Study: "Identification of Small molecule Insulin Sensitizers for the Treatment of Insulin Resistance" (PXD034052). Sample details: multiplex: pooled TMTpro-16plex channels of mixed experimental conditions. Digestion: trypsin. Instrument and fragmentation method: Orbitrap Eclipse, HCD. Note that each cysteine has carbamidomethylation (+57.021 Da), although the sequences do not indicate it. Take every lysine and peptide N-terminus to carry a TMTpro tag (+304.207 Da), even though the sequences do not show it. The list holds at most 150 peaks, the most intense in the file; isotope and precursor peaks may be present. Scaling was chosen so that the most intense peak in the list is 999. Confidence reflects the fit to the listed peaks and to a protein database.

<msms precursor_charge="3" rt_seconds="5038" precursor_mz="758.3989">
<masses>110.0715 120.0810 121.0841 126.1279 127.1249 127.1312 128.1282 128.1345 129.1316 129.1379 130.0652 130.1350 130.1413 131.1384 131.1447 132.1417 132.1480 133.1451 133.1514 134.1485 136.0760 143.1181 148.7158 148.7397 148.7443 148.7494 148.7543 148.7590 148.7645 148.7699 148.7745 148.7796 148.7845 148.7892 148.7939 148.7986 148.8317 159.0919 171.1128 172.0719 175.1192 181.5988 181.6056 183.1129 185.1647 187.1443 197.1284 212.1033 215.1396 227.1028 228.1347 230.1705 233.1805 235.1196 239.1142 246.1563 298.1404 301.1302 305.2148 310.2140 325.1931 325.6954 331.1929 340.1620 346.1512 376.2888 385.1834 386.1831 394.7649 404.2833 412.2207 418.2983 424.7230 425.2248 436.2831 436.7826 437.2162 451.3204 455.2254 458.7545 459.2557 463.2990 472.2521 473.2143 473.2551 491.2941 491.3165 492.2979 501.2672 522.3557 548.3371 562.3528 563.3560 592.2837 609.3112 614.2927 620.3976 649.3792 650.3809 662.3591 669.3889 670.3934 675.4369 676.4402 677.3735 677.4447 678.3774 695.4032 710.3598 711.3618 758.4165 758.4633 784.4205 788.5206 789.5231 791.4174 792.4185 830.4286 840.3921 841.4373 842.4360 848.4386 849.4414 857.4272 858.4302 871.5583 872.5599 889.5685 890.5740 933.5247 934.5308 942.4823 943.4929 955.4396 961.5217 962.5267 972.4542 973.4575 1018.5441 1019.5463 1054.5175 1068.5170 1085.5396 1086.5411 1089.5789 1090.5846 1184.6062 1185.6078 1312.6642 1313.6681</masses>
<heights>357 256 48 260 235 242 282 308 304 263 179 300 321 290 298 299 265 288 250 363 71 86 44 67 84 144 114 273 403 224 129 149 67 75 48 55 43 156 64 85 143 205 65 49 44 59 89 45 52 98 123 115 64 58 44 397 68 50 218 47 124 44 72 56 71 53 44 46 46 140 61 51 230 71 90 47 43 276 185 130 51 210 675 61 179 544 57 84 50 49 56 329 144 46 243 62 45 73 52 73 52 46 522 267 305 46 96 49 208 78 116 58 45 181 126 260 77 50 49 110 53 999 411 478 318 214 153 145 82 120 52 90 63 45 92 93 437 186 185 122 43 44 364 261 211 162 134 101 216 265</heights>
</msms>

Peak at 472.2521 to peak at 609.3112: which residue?
Measured gap 137.0591 versus residue mass 137.0589: a match to histidine (H).

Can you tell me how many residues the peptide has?
Length: 17 residues.

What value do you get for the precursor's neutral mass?
Take the m/z, subtract 1.00728, multiply what remains by 3, and you get 2272.175 Da.

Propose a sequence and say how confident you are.
WWNGIGAVLDFTHPEAR (0.99)

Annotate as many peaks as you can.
[(110.0715, "imm. H"), (120.0810, "imm. F"), (121.0841, "imm. F isotope"), (126.1279, "tag reporter"), (127.1249, "tag reporter"), (127.1312, "tag reporter"), (128.1282, "tag reporter"), (128.1345, "tag reporter"), (129.1316, "tag reporter"), (129.1379, "tag reporter"), (130.1350, "tag reporter"), (130.1413, "tag reporter"), (131.1384, "tag reporter"), (131.1447, "tag reporter"), (132.1417, "tag reporter"), (132.1480, "tag reporter"), (133.1451, "tag reporter"), (133.1514, "tag reporter"), (134.1485, "tag reporter"), (143.1181, "internal-GI-28"), (159.0919, "imm. W"), (171.1128, "internal-GI"), (172.0719, "internal-NG"), (175.1192, "y1"), (227.1028, "internal-PE"), (228.1347, "internal-GIG"), (235.1196, "internal-HP"), (239.1142, "internal-TH"), (246.1563, "y2"), (298.1404, "internal-PEA"), (301.1302, "internal-WN"), (305.2148, "cleaved tag"), (386.1831, "internal-FTH"), (455.2254, "y4-17"), (463.2990, "a1"), (472.2521, "y4"), (473.2551, "y4 isotope"), (491.2941, "b1"), (492.2979, "b1 isotope"), (592.2837, "y5-17"), (609.3112, "y5"), (649.3792, "a2"), (650.3809, "a2 isotope"), (677.3735, "b2"), (678.3774, "b2 isotope"), (710.3598, "y6"), (711.3618, "y6 isotope"), (791.4174, "b3"), (792.4185, "b3 isotope"), (830.4286, "b4-18"), (848.4386, "b4"), (849.4414, "b4 isotope"), (857.4272, "y7"), (858.4302, "y7 isotope"), (933.5247, "a5"), (934.5308, "a5 isotope"), (961.5217, "b5"), (962.5267, "b5 isotope"), (972.4542, "y8"), (973.4575, "y8 isotope"), (1018.5441, "b6"), (1019.5463, "b6 isotope"), (1068.5170, "y9-17"), (1085.5396, "y9"), (1086.5411, "y9 isotope"), (1089.5789, "b7"), (1090.5846, "b7 isotope"), (1184.6062, "y10"), (1185.6078, "y10 isotope"), (1312.6642, "y12"), (1313.6681, "y12 isotope")]

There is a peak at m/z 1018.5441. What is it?
m/z 1018.5441 corresponds to b6, i.e. the first 6 residues (WWNGIG), charge 1+.